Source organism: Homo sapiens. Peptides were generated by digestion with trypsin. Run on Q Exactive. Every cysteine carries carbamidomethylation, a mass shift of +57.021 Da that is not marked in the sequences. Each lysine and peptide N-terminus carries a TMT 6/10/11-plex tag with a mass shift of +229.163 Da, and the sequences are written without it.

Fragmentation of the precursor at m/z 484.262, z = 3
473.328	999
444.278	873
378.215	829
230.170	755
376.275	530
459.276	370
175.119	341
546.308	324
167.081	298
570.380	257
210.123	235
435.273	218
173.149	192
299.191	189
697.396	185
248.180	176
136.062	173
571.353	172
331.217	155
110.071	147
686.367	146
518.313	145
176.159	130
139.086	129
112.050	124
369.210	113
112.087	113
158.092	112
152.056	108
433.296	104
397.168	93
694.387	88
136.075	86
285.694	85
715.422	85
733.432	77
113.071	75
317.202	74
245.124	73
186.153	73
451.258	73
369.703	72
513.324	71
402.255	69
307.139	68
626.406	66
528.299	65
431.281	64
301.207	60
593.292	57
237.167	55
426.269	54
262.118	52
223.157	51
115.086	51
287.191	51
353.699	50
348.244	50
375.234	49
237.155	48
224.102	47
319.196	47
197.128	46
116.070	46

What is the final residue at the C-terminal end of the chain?
The residue is lysine (K).

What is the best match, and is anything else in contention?
TQSAS(ph)PPPK - 0.99

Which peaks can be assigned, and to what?
473.328 = y2, 230.170 = intact tag, 376.275 = y1, 459.276 = b2, 546.308 = b3, 570.380 = y3, 331.217 = b1, 686.367 = b5-H3PO4, 518.313 = a3, 285.694 = y3++, 528.299 = b3-H2O, 431.281 = a2, 237.167 = y2++

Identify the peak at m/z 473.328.
Ion y2 is the peak at m/z 473.328: the last 2 residues (PK), charge 1+.

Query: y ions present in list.
y1, y2 and y3.

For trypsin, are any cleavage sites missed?
Missed sites: 0.

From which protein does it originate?
LINE-1 retrotransposable element ORF1 protein (L1RE1, Q9UN81), residues 14 to 22.